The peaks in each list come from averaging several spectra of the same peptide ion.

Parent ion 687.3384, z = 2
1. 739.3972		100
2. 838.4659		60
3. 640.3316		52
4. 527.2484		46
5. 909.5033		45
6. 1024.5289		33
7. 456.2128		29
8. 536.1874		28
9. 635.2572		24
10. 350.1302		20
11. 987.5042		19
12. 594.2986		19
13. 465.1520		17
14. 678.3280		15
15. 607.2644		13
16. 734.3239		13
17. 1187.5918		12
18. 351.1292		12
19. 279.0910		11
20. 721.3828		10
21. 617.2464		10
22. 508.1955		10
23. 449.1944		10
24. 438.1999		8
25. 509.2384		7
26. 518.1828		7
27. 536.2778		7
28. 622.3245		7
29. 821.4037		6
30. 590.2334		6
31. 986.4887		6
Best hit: GEYDAVVIAHN[Deamidated]GK
Assignment confidence: almost certain, 99%
Lower-ranked matches: n/a
Modified residues: deamidation on N11
Chemical formula: C60H92N16O21
Order taken from the database: G1-E2, H10-K13
Ion assignments: 739.40 [y7]; 838.47 [y8]; 640.33 [y6]; 527.25 [y5]; 909.50 [y9]; 1024.53 [y10]; 456.21 [y4]; 536.19 [b5]; 635.26 [b6]; 350.13 [b3]; 594.30 [y11++]; 465.15 [b4]; 678.33 [precursor-H2O++]; 607.26 [a6]; 734.32 [b7]; 1187.59 [y11]; 279.09 [int. YD]; 617.25 [b6-H2O]; 508.20 [a5]; 449.19 [int. YDAV]; 438.20 [y4-H2O]; 518.18 [b5-H2O]

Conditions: Taxonomy: Zea mays. Fragmented using CID.